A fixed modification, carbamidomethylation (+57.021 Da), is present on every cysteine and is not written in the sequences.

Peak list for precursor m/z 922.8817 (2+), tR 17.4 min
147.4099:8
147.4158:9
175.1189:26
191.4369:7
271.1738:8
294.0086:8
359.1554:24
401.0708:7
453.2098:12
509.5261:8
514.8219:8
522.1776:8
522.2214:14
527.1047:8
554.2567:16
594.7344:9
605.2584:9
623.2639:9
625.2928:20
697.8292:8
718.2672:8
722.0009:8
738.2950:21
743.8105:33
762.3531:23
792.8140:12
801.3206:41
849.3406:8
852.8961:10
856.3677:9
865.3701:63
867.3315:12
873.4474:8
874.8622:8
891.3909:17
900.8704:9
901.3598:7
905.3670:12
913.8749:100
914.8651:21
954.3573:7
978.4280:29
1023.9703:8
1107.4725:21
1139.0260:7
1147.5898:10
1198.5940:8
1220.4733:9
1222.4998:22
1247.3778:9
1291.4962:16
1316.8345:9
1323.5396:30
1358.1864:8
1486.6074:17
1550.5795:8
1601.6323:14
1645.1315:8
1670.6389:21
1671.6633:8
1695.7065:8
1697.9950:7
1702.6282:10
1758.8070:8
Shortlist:
#1 DKDYTDESEHATYDR - 99%
Modifications: none
Formula: C76H109N21O33
Calculated mass: 1843.7497 Da
Intensity explained: 68%
Bonds covered: 13 of 14
Order not fixed by the main ion series: Y13-D14
Matched peaks:
| m/z | ion |
|---|---|
| 175.1189 | y1 +R |
| 453.2098 | y3 +YD |
| 554.2567 | y4 +T |
| 625.2928 | y5 +A |
| 762.3531 | y6 +H |
| 891.3909 | y7 +E |
| 978.4280 | y8 +S |
| 1107.4725 | y9 +E |
| 1222.4998 | y10 +D |
| 1323.5396 | y11 +T |
| 1486.6074 | y12 +Y |
| 743.8105 | y12++ |
| 1601.6323 | y13 +D |
| 801.3206 | y13++ |
| 865.3701 | y14++ +K |
| 359.1554 | b3 +DKD |
| 522.2214 | b4 +Y |
| 623.2639 | b5 +T |
| 738.2950 | b6 +D |
| 867.3315 | b7 +E |
| 954.3573 | b8 +S |
| 1220.4733 | b10 +EH |
| 1291.4962 | b11 +A |
| 1670.6389 | b14 +TYD |
| 792.8140 | y13-NH3++ |
| 856.3677 | y14-H2O++ |
| 605.2584 | b5-H2O |
| 913.8749 | parent-H2O++ |

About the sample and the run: Conditions of this sample: run type: standard. The data were collected using HCD fragmentation. No biological sample was used; the peptides were synthesised.